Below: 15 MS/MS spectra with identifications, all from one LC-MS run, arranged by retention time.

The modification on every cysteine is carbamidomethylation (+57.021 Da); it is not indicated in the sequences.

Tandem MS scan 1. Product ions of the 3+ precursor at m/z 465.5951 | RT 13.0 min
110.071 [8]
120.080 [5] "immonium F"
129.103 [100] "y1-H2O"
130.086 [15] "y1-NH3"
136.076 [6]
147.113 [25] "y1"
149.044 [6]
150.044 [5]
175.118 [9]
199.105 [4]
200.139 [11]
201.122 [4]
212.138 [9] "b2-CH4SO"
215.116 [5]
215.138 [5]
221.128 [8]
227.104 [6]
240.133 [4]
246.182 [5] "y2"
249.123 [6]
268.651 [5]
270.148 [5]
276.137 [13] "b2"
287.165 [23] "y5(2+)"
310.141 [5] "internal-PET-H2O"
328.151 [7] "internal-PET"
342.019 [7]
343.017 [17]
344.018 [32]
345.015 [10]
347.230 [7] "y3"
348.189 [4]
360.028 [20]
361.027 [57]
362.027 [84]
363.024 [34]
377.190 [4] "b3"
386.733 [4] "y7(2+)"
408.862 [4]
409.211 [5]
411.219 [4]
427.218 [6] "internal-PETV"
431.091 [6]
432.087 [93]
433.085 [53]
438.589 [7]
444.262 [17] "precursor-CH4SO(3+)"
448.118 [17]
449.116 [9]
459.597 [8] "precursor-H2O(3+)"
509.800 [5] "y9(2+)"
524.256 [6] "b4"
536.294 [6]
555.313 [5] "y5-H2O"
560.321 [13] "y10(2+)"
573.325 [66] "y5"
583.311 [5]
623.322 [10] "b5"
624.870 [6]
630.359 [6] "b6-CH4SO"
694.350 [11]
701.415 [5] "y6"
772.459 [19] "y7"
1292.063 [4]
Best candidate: M[Oxidation]KTFVAKPETVK, probability 0.99
Theoretical neutral mass: 1393.7639 Da; Matched intensity: 39%; Bonds covered: 9 of 11; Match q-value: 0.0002; Observed mass: 1393.763 Da

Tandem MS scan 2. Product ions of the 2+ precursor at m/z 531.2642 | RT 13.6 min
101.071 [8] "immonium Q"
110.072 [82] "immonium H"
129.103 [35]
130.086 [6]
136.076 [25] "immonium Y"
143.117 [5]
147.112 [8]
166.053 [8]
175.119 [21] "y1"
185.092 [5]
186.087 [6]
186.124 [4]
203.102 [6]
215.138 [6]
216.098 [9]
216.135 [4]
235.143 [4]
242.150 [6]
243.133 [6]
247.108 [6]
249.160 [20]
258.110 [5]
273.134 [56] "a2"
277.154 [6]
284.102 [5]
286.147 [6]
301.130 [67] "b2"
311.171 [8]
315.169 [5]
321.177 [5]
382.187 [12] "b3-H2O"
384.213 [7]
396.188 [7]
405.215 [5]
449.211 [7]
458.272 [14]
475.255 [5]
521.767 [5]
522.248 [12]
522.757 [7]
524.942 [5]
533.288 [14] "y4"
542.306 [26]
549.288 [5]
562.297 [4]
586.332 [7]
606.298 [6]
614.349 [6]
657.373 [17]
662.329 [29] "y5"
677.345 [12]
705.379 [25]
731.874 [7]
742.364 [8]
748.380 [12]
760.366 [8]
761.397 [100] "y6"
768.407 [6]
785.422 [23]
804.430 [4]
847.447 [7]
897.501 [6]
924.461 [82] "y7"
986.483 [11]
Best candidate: HYVEMVQR, probability 0.99
Theoretical neutral mass: 1060.5124 Da; Matched intensity: 52%; Bonds covered: 5 of 7; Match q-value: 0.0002; Observed mass: 1060.514 Da

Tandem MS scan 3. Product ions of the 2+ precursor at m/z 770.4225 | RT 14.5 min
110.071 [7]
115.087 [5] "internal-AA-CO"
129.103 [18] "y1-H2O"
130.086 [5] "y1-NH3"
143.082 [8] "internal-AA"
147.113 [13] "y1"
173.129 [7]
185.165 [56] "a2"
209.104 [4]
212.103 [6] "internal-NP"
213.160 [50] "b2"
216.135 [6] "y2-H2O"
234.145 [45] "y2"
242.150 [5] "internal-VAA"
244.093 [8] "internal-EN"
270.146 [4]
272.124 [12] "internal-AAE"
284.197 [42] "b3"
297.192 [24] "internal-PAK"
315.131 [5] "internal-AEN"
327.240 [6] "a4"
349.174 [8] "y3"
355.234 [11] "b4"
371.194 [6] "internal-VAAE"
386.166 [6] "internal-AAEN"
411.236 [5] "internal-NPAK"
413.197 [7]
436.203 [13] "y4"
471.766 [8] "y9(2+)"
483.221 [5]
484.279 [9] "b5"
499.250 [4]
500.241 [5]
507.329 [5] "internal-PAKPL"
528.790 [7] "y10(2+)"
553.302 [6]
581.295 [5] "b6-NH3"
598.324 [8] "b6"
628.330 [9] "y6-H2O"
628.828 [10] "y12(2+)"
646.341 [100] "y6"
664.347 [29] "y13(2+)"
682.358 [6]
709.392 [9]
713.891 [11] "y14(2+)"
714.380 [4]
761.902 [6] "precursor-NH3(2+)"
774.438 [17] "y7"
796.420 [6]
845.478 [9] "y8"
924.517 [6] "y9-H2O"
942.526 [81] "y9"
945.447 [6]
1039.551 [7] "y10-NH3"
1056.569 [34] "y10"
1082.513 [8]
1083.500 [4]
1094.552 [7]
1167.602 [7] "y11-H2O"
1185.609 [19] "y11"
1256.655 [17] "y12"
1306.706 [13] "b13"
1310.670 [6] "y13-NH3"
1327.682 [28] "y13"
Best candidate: LVAAENPAKPLSDSK, probability 0.99
Theoretical neutral mass: 1538.8304 Da; Matched intensity: 89%; Bonds covered: 13 of 14; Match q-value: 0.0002; Observed mass: 1538.830 Da

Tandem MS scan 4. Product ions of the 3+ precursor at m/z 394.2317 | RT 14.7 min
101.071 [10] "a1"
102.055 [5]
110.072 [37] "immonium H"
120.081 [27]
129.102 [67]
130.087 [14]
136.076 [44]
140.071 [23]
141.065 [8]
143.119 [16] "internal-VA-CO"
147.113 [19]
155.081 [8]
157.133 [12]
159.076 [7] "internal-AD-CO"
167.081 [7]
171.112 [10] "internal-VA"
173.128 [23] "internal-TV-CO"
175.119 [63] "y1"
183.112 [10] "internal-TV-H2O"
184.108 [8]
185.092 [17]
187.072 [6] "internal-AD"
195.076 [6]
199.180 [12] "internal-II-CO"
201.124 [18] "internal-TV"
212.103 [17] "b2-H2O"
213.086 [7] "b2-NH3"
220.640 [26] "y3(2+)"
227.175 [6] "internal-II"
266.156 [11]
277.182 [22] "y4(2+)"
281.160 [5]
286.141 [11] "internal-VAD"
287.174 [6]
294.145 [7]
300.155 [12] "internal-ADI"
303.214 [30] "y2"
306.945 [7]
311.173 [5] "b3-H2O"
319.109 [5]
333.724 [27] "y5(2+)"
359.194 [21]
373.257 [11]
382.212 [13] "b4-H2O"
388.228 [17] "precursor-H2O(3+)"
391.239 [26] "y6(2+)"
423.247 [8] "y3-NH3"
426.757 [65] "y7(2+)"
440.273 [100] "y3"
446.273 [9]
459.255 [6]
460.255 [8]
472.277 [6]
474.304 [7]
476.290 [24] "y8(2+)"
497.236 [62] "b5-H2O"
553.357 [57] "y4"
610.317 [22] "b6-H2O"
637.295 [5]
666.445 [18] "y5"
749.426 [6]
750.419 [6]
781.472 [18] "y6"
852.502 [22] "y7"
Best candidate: QTVADIIHKR, probability 0.99
Theoretical neutral mass: 1179.6724 Da; Matched intensity: 68%; Bonds covered: 8 of 9; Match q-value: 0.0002; Observed mass: 1179.673 Da

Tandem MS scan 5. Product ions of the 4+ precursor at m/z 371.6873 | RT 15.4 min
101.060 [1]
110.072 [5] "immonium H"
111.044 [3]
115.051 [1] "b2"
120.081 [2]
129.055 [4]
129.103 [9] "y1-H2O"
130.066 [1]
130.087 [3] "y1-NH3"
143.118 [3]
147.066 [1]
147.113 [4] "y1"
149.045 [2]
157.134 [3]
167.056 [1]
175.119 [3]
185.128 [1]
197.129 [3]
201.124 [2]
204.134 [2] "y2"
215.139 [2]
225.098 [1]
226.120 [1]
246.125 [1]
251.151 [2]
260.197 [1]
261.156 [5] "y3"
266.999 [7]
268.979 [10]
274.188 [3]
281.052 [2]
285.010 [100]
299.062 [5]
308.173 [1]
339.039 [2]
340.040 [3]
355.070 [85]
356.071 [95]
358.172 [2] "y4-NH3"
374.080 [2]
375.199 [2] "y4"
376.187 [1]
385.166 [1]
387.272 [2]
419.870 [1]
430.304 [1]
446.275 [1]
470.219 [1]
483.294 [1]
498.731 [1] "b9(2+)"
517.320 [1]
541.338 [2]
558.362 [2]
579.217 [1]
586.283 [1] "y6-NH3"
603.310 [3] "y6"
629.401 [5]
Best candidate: GGLHSWDKDINGGK, probability 0.90
Theoretical neutral mass: 1482.7215 Da; Matched intensity: 9%; Bonds covered: 7 of 13; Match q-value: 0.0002; Observed mass: 1482.720 Da

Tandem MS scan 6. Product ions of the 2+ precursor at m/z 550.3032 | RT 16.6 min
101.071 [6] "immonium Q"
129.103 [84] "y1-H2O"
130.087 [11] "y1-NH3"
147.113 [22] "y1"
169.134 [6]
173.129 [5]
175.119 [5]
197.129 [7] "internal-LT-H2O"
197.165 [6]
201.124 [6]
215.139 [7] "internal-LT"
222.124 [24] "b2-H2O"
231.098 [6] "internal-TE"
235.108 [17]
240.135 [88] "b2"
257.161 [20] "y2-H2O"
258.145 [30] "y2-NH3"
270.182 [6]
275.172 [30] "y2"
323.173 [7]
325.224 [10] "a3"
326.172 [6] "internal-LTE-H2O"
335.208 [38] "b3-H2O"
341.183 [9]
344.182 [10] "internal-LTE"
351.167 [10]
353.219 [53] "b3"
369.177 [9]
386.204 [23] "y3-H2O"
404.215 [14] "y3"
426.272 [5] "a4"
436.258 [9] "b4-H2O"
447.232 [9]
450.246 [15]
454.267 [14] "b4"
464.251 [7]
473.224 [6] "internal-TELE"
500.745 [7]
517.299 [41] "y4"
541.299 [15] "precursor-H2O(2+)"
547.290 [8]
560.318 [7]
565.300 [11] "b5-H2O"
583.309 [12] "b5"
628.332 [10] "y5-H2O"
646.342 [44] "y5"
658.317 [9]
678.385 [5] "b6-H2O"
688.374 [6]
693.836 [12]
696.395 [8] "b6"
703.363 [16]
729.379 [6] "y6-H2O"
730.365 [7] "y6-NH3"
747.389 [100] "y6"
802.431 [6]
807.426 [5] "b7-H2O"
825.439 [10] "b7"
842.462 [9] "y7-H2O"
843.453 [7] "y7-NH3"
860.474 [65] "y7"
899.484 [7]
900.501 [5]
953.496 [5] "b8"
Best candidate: [Gln->pyro-Glu]-QKLTELEQK, probability 0.99
Theoretical neutral mass: 1098.5921 Da; Matched intensity: 81%; Bonds covered: 7 of 8; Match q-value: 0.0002; Observed mass: 1098.592 Da

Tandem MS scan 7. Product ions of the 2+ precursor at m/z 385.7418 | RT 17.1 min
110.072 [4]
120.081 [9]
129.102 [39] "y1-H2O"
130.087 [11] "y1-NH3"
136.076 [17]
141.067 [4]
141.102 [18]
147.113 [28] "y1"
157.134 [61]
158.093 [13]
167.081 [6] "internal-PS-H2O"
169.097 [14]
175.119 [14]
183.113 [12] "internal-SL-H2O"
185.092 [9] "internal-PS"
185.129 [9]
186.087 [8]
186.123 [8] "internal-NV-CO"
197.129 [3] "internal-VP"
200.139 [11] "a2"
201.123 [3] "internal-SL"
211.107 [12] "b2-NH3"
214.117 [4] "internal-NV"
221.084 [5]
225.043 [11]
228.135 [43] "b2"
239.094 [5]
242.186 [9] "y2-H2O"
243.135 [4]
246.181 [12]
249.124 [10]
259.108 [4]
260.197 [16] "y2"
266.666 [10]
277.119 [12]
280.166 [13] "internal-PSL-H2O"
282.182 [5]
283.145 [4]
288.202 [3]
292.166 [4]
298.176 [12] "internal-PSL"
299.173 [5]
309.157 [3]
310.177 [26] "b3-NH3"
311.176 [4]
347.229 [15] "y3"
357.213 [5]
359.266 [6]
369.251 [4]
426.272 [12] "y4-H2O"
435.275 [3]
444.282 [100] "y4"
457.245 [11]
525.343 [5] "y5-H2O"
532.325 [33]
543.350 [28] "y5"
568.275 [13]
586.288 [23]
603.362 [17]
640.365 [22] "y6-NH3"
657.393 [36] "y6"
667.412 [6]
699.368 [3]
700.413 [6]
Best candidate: INVPSLK, probability 0.99
Theoretical neutral mass: 769.4698 Da; Matched intensity: 54%; Bonds covered: 6 of 6; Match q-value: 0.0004; Observed mass: 769.469 Da

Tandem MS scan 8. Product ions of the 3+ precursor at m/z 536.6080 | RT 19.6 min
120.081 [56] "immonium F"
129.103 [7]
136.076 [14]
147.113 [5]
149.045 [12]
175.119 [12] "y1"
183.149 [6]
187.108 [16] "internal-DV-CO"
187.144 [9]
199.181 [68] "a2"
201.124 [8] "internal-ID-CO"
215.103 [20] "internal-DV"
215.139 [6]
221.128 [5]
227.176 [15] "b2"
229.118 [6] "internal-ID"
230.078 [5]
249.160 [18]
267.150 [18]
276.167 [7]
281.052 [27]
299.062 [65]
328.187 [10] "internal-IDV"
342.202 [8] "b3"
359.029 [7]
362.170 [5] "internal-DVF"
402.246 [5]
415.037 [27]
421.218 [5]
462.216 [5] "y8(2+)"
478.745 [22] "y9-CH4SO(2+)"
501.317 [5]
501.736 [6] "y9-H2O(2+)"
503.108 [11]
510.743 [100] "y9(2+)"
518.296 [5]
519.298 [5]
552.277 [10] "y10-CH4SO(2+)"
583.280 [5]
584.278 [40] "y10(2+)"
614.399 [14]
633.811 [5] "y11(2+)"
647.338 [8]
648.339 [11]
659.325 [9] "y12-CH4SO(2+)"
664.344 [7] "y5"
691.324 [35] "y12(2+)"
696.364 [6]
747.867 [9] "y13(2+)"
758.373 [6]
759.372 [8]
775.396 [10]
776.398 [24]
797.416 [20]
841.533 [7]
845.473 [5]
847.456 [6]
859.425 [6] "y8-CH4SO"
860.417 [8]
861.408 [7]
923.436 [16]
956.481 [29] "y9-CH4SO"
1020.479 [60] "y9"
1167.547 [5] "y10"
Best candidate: IIDVFPGSDKDM[Oxidation]VR, probability 0.99
Theoretical neutral mass: 1606.8025 Da; Matched intensity: 57%; Bonds covered: 8 of 13; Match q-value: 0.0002; Observed mass: 1606.802 Da

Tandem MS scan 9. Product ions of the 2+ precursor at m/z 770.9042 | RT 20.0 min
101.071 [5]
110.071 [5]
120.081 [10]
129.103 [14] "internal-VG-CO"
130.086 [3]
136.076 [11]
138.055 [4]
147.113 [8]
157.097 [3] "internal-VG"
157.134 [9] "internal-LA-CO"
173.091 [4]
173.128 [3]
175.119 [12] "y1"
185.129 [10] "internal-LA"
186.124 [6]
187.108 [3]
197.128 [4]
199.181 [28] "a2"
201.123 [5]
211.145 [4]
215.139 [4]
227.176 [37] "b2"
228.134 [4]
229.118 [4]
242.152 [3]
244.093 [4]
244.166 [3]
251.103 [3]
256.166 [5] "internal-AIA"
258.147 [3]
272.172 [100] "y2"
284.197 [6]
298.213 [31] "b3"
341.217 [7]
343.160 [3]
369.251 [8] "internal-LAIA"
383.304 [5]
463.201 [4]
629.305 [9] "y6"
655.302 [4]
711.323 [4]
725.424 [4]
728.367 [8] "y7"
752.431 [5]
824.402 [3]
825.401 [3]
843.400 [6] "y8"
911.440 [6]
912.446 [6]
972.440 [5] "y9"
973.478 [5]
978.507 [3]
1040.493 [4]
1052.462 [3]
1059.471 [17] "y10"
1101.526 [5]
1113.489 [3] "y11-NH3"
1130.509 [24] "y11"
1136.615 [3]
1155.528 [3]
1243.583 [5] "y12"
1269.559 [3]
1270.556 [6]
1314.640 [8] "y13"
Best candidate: LLAIASEDVGNADPR, probability 0.99
Theoretical neutral mass: 1539.7893 Da; Matched intensity: 63%; Bonds covered: 10 of 14; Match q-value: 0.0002; Observed mass: 1539.794 Da

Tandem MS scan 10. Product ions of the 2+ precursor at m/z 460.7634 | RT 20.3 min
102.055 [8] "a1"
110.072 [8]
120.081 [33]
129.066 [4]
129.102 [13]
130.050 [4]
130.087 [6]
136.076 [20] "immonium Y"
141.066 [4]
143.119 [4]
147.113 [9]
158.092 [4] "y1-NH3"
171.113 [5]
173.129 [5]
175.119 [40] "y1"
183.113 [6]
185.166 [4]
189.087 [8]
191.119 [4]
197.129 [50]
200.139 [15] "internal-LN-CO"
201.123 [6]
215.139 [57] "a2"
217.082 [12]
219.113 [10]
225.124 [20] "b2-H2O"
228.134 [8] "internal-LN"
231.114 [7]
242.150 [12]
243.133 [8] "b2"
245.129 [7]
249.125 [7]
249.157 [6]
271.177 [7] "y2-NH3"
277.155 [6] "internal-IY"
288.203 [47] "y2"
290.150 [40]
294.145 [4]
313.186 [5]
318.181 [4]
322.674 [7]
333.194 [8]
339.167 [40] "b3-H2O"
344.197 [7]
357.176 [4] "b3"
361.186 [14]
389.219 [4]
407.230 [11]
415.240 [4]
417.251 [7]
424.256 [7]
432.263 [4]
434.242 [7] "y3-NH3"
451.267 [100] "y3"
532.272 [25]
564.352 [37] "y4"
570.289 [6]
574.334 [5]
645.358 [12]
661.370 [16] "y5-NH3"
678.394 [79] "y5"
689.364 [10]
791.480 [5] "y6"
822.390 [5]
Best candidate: ELNIYLR, probability 0.99
Theoretical neutral mass: 919.5127 Da; Matched intensity: 56%; Bonds covered: 6 of 6; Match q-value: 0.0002; Observed mass: 919.512 Da

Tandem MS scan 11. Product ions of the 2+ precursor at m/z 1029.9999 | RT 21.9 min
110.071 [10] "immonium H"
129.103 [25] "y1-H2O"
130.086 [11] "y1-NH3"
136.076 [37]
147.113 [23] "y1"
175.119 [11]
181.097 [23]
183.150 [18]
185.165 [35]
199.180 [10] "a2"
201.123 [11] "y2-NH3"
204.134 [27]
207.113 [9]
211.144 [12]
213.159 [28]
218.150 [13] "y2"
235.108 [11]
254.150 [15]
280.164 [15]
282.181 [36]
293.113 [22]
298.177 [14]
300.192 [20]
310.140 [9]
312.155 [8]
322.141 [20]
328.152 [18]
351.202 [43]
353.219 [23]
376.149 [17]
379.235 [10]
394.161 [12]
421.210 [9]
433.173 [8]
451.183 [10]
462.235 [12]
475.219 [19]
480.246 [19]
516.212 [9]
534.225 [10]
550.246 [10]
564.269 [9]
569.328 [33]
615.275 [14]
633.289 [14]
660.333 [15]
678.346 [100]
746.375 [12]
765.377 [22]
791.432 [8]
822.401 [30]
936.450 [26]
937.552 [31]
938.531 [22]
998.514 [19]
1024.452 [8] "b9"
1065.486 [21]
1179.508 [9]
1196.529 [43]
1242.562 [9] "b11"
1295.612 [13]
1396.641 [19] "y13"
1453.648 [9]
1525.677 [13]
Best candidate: ILNQHGDMDFAQAASELAK, probability 0.90
Theoretical neutral mass: 2057.9840 Da; Matched intensity: 12%; Bonds covered: 5 of 18; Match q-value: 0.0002; Observed mass: 2057.985 Da

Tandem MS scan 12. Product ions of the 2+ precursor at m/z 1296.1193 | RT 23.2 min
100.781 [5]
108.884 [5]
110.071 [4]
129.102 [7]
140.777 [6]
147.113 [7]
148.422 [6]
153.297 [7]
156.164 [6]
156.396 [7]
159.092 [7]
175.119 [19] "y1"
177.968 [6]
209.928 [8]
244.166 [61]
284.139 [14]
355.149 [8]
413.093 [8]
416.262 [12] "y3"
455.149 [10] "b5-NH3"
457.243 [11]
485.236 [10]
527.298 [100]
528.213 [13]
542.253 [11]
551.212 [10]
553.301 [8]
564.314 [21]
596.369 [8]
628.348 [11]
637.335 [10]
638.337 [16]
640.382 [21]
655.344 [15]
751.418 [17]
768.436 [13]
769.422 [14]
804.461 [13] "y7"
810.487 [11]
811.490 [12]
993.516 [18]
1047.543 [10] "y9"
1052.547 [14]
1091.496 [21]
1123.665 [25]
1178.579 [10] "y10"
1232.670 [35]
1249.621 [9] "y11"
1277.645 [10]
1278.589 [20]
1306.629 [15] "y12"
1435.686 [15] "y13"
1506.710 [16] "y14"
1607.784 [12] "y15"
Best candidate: NANDGISIAQTAEGAMNESTSILQR, probability 0.90
Theoretical neutral mass: 2590.2293 Da; Matched intensity: 18%; Bonds covered: 10 of 24; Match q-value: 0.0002; Observed mass: 2590.224 Da

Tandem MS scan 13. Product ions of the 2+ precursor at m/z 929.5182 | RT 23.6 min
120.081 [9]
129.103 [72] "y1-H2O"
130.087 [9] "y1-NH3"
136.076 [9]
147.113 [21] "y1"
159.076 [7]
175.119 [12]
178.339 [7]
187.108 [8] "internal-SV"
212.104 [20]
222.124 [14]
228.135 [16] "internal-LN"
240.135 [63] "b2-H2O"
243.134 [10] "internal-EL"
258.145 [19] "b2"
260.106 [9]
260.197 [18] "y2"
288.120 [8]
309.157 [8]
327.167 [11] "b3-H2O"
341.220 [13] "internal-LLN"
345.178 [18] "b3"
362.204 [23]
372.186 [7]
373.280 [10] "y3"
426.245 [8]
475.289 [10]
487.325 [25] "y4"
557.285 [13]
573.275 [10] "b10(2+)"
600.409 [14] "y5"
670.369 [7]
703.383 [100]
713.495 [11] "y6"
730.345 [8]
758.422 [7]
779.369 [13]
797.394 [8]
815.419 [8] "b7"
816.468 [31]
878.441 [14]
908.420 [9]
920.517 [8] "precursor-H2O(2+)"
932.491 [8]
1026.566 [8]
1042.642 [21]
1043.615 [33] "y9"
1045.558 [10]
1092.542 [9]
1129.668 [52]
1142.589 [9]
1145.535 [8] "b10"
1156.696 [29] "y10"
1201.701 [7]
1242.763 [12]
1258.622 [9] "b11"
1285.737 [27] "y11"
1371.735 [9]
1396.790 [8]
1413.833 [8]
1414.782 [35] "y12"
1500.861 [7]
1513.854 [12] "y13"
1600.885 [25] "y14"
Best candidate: EKSVEELNSELLNLLK, probability 0.90
Theoretical neutral mass: 1857.0095 Da; Matched intensity: 50%; Bonds covered: 12 of 15; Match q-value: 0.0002; Observed mass: 1857.022 Da

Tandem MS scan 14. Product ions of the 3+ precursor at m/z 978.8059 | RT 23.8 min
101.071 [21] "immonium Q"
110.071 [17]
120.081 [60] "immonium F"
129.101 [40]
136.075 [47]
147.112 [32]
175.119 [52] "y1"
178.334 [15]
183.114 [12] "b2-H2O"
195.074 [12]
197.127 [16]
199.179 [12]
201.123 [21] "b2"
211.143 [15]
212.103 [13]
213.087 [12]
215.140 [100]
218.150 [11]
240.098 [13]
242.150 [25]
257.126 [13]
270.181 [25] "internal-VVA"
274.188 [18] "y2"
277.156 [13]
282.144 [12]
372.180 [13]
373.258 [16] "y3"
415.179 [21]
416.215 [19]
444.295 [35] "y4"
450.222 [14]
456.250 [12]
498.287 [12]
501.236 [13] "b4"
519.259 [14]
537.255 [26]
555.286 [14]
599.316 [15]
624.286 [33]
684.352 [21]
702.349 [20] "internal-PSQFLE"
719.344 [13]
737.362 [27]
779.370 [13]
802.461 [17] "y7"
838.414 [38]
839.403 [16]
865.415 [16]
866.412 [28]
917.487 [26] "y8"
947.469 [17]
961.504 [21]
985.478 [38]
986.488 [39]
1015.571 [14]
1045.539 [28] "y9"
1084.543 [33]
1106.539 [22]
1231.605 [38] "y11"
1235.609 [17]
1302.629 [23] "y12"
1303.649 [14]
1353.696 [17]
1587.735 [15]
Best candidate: ISWNDVESPSQFLEAGEQDCVVAVVR, probability 0.90
Theoretical neutral mass: 2933.3865 Da; Matched intensity: 29%; Bonds covered: 11 of 25; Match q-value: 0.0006; Observed mass: 2933.396 Da

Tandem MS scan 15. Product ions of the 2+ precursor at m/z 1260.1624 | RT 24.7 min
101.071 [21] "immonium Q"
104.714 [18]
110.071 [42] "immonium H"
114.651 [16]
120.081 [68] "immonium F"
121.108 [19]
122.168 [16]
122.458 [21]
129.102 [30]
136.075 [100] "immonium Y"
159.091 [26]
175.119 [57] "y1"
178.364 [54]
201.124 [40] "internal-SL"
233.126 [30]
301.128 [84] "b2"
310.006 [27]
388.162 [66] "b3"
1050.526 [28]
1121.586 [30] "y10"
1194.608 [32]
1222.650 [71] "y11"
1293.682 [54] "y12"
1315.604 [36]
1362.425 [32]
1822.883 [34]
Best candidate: YHSPLVESSLLATFASATVEQLR, probability 0.90
Theoretical neutral mass: 2518.3068 Da; Matched intensity: 60%; Bonds covered: 6 of 22; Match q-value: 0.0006; Observed mass: 2518.310 Da

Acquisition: Sample: Vibrio cholerae O1 biovar El Tor str. N16961. Cells lysed by French Press, membranes pelleted by ultracentrifugation, SDS-PAGE gel cut into 10 bands, in-gel trypsin digestion, nanoLC-MS/MS on Orbitrap Fusion Lumos, data-dependent acquisition. Peptides were generated by digestion with trypsin. Instrument: Orbitrap Fusion Lumos.